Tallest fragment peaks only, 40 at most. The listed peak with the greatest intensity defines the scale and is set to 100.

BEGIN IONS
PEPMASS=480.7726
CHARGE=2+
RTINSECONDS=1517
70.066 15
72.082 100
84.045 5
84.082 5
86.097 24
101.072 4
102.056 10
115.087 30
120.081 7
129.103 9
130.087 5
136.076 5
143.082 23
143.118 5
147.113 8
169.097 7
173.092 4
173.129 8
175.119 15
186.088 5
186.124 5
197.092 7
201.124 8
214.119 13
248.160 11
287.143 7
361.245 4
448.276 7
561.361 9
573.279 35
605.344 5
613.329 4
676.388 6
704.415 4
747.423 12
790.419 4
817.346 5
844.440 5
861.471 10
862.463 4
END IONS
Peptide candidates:
- VNADLSLTK | 99%
Modified residues: none
Error: +2.0 ppm
Intensity explained: 57%
Bonds covered: 8 of 8
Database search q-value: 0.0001
Precursor neutral mass: 959.531 Da
Order taken from the database: none
Peak assignments:
- y1, 147.113
- y2, 248.160
- y3, 361.245
- y4, 448.276
- y5, 561.361
- y6, 676.388
- y7, 747.423
- y8, 861.471
- b2, 214.119
- y1-18, 129.103
- y1-17, 130.087
- y8-17, 844.440
- b2-17, 197.092
- a2, 186.124
- internal-LS-28, 173.129
- internal-NA, 186.088
- internal-LS, 201.124
- immonium V, 72.082
- immonium K-17, 84.082
- immonium L/I, 86.097

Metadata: The digest was prepared with trypsin. Fragmentation method: HCD.